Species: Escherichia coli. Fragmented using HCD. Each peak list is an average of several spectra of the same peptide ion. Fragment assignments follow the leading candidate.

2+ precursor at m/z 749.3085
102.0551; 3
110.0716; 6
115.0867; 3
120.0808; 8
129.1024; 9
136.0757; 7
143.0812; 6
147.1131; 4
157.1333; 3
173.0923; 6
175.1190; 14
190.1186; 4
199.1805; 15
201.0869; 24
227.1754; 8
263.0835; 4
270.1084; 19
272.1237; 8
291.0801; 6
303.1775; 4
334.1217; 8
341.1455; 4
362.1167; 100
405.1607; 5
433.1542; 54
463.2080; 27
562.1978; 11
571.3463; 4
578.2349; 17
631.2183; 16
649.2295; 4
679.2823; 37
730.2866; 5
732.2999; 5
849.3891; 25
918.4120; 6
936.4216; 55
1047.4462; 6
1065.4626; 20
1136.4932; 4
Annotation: y1+ +R (175.1190), y2+ +Q (303.1775), y3+ +C[+57.0215] (463.2080), y4+ +D (578.2349), y5+ +T (679.2823), y7+ +VA (849.3891), y8+ +S (936.4216), y9+ +E (1065.4626), y10+ +A (1136.4932), b2+ +C[+39.9949]F (291.0801), b3+ +A (362.1167), b4+ +A (433.1542), b5+ +E (562.1978), b6+ +S (649.2295), y8-H2O+ (918.4120), y9-H2O+ (1047.4462), b6-H2O+ (631.2183), b7-H2O+ (730.2866), a2+ (263.0835), a3+ (334.1217), a4+ (405.1607), int(AA-CO) (115.0867), int(AA) (143.0812), int(AT) (173.0923), int(AE) (201.0869), int(AAE) (272.1237), immonium E (102.0551), immonium F (120.0808)
Interpretation: C[+39.9949]FAAESVATDC[+57.0215]QR [99%]
PTMs: cyclised carbamidomethylation on C1 and carbamidomethylation on C11
Theoretical neutral mass: 1496.6024 Da
Protein match: D-tagatose-1,6-bisphosphate aldolase subunit GatZ (gatZ, P0C8J8)
Protein's organism: Escherichia coli